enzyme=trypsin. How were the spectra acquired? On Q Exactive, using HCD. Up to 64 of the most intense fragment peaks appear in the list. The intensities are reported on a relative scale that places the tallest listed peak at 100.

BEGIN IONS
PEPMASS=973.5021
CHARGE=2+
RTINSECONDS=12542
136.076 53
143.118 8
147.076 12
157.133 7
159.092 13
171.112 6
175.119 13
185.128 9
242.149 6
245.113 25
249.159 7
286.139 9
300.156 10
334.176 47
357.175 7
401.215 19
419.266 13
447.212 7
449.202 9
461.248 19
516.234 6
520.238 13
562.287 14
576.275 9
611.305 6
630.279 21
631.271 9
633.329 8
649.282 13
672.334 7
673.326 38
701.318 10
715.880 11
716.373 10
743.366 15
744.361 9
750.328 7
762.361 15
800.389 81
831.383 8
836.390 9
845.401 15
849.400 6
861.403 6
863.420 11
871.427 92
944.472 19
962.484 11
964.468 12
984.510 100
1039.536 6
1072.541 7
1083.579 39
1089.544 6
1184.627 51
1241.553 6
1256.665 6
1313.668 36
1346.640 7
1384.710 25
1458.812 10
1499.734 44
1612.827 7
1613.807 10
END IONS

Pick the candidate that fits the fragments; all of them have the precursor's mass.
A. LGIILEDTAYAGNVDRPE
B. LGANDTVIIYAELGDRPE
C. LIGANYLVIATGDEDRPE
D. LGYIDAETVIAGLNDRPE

Option: D; peptide: LGYIDAETVIAGLNDRPE. Matched fragment ions of the b and y series: 4 for A, 5 for B, 3 for C and 20 for D.

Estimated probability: 99%
Labelled peaks: imm(Y) = 136.076 | a2 = 143.118 | IA-CO internal = 157.133 | b2 = 171.112 | IA internal = 185.128 | IAG internal = 242.149 | y2 = 245.113 | IDA internal = 300.156 | b3 = 334.176 | y3 = 401.215 | GYID internal = 449.202 | b5 = 562.287 | y5 = 630.279 | b6 = 633.329 | y6 = 743.366 | b7-H2O = 744.361 | b7 = 762.361 | y7 = 800.389 | b8-H2O = 845.401 | b8 = 863.420 | y8 = 871.427 | b9-H2O = 944.472 | b9 = 962.484 | y9 = 984.510 | y10 = 1083.579 | y11 = 1184.627 | y12 = 1313.668 | y13 = 1384.710 | y14 = 1499.734 | y15 = 1612.827